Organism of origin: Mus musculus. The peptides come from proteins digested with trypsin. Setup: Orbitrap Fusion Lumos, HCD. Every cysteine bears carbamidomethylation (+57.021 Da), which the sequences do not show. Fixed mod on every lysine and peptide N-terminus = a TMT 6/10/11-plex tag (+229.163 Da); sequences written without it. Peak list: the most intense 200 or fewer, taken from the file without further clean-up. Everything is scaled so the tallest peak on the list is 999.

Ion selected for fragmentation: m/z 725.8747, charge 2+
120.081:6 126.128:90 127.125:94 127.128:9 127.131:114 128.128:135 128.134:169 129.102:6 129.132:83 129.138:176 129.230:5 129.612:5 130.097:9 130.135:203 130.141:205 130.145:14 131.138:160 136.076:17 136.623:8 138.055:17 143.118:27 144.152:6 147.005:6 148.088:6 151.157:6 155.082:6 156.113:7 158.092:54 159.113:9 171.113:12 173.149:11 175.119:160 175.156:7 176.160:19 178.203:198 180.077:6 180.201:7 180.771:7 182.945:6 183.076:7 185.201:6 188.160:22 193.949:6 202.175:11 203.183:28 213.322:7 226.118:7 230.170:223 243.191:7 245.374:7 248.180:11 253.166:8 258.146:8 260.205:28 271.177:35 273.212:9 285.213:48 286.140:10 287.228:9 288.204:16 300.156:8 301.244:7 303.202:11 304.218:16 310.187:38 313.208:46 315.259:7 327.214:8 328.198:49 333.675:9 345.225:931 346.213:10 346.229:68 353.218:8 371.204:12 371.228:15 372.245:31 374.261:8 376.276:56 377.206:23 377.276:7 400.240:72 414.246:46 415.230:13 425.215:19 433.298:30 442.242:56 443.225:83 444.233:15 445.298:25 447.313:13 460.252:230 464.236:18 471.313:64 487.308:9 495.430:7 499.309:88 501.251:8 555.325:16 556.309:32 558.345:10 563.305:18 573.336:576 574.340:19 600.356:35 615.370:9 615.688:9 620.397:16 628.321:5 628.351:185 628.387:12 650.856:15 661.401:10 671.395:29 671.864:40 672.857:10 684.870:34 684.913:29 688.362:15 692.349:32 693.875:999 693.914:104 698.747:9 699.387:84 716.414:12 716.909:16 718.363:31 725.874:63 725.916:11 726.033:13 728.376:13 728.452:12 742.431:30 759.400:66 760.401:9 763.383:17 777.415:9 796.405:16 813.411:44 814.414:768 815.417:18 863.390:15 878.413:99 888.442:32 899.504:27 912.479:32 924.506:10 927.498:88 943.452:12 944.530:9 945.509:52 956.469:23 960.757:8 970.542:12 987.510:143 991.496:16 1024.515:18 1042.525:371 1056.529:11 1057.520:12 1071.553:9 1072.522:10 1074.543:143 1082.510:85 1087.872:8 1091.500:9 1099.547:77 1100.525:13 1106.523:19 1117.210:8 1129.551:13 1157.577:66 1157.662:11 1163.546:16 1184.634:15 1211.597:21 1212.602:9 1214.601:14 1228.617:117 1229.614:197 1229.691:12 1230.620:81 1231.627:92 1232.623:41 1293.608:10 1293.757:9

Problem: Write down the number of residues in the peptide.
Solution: It contains 11 residues.

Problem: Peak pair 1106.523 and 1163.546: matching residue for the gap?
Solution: The match is glycine (G): gap 57.023, residue mass 57.021.

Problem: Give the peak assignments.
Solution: 693.88 precursor-64(2+) | 345.23 y3 | 814.41 b6-64 | 573.34 y5 | 1042.53 b8-64 | 460.25 y4 | 230.17 tag ion | 130.14 reporter | 130.14 reporter | 628.35 b4-64 | 129.14 reporter | 128.13 reporter | 175.12 y1 | 131.14 reporter | 1074.54 y10 | 987.51 y9 | 128.13 reporter | 127.13 reporter | 878.41 b6 | 127.13 reporter | 126.13 reporter | 499.31 b3-64 | 927.50 b7-64 | 699.39 b5-64 | 443.23 y4-17 | 129.13 reporter | 1099.55 b9-64 | 400.24 b2-64 | 346.23 y3 13C | 759.40 y7 | 725.87 precursor(2+) | 442.24 y4-18 | 158.09 y1-17 | 328.20 y3-17 | 271.18 y2-17 | 556.31 y5-17 | 888.44 y8 | 692.35 b4 | 377.21 b1 | 1106.52 b8 | 574.34 y5 13C | 464.24 b2 | 815.42 b6-64 13C | 563.31 b3 | 763.38 b5 | 1163.55 b9 | 991.50 b7 | 288.20 y2 | 688.36 y6 | 130.15 reporter | 1057.52 y10-17 | 1056.53 y10-18 | 286.14 internal IN[Deamidated]G | 760.40 y7 13C | 127.13 reporter | 327.21 y3-18 | 300.16 internal VEA

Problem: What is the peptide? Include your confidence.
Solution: M[Oxidation]SVEADIN[Deamidated]GLR, probability 99%

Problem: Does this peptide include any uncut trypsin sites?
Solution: No missed sites.

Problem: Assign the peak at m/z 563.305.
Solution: m/z 563.305 = b3; the first 3 residues (MSV), charge 1+.

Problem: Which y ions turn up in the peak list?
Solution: y1, y2, y3, y4, y5, y6, y7, y8, y9 and y10.